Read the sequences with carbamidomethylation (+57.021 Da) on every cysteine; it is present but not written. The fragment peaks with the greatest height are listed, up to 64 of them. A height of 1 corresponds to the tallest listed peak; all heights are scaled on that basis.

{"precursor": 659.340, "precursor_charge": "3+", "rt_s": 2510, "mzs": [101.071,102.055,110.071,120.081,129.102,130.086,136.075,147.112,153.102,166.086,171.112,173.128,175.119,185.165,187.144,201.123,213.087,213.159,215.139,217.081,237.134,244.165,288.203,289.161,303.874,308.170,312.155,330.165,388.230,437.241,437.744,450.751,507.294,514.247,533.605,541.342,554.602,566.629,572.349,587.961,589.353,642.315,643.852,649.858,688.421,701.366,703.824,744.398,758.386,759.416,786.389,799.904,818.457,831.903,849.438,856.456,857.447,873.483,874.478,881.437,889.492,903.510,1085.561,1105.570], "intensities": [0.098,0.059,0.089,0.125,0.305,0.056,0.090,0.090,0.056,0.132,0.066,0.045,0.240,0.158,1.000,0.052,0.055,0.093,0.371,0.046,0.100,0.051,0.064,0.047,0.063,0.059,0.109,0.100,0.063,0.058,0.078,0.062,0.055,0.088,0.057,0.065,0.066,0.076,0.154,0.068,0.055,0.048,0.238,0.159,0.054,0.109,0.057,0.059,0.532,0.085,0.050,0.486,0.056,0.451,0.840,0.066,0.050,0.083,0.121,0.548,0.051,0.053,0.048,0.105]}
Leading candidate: TIVM(ox)NDCIIRGDLANVR [high, 99%]
Elemental formula: C81H142N26O27S2
Theoretical neutral mass: 1974.9979 Da
Matched intensity: 61%
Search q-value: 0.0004
Measured neutral mass: 1974.998 Da
Residues whose order the peaks leave open: T1-I2, C7-I8, G11-D12, L13-A14, N15-V16
Ion assignments: 175.119 [y1] | 185.165 [int(IV-CO)] | 187.144 [a2] | 213.159 [int(IV)] | 215.139 [b2] | 388.230 [y3] | 450.751 [y8++] | 507.294 [y9++] | 572.349 [y5] | 587.961 [y15+++] | 643.852 [y11++] | 701.366 [y12++] | 744.398 [y7] | 758.386 [y13++] | 799.904 [y14-CH4SO++] | 831.903 [y14++] | 849.438 [y15-CH4SO++] | 881.437 [y15++]

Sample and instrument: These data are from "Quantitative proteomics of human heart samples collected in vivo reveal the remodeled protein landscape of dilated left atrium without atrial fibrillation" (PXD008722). The sample under study is from Homo sapiens. Proteins were digested with trypsin. Note that the data were acquired on Q Exactive with HCD fragmentation.